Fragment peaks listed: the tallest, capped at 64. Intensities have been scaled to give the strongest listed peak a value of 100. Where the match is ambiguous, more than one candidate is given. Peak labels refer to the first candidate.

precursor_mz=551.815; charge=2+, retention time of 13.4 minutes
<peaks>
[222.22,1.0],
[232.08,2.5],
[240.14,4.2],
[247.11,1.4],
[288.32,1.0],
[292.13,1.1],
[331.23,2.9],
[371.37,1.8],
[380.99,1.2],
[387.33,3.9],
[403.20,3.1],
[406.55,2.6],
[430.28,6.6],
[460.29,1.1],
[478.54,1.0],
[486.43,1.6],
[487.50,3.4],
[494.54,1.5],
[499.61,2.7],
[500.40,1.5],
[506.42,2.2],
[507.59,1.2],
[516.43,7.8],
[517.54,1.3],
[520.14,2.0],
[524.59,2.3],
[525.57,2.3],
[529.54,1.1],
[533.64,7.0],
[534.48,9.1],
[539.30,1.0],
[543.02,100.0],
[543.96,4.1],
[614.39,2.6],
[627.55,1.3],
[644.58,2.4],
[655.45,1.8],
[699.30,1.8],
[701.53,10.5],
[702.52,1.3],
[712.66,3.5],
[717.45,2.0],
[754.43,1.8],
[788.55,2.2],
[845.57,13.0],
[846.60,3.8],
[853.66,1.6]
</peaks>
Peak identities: 232.08 y_2, 240.14 b_2-H2O, 331.23 y_3, 430.28 y_4, 487.50 y_10^2, 543.02 precursor-H2O^2, 614.39 y_6, 701.53 y_7, 702.52 y_7 13C, 788.55 y_8, 845.57 y_9, 846.60 y_9 13C
Peptide call: EKGSSAIVVGR (prob. 99%)
Share of listed intensity explained: 64% | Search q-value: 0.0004 | Protein match: Orotidine 5'-phosphate decarboxylase (pyrF, P25971) | Location: 205-215 | Residues the ladder does not order: A6-I7, G10-R11

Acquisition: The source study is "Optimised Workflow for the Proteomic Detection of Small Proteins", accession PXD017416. The sample was obtained from Bacillus subtilis subsp. subtilis str. 168. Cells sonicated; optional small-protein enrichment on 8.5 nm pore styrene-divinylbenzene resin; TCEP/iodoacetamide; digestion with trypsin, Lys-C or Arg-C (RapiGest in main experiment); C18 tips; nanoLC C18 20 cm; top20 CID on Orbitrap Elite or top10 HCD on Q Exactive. Conditions of this sample: strain: 168 trp+; material: cells (intracellular proteins); extract: Arg-C digest; method: LTQ Orbitrap Elite, CID. Protease: trypsin. The method of fragmentation was CID. Fragment tolerance: 0.5 m/z.